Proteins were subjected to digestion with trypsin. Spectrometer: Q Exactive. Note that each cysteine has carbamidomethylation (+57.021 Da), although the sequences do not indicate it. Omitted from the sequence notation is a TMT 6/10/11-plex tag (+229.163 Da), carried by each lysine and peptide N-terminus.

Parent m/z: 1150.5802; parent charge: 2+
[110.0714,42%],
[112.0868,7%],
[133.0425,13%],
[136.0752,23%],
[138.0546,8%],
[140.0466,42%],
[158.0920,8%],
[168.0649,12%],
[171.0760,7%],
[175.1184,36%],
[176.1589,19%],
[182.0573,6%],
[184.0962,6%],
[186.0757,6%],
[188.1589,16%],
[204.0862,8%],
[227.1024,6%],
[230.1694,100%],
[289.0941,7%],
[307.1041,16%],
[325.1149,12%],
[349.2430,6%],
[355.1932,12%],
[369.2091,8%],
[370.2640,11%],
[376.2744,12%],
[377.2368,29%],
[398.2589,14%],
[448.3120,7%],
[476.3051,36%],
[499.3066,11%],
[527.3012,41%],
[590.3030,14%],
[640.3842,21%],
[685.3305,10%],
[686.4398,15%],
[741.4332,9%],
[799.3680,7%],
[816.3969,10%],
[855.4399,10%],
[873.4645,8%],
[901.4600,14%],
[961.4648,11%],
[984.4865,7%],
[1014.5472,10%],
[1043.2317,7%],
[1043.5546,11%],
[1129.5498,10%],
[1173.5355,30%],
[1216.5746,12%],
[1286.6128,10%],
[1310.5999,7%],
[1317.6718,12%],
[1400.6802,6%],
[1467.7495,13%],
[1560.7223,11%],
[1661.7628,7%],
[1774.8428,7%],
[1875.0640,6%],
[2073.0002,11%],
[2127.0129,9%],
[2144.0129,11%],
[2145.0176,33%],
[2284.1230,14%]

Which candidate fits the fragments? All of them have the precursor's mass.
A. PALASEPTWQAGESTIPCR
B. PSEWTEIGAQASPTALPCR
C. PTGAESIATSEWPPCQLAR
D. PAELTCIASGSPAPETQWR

Answer: D

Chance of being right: 99%
Annotation:
230.1694: intact tag
527.3012: b_3
175.1184: y_1
640.3842: b_4
398.2589: b_2
901.4600: b_6
590.3030: y_4
133.0425: immonium C(cam)
370.2640: a_2
499.3066: a_3
816.3969: y_6
1286.6128: y_12
1014.5472: b_7
741.4332: b_5
158.0920: y_1-NH3
873.4645: a_6
984.4865: y_8
799.3680: y_6-NH3
112.0868: immonium R-NH3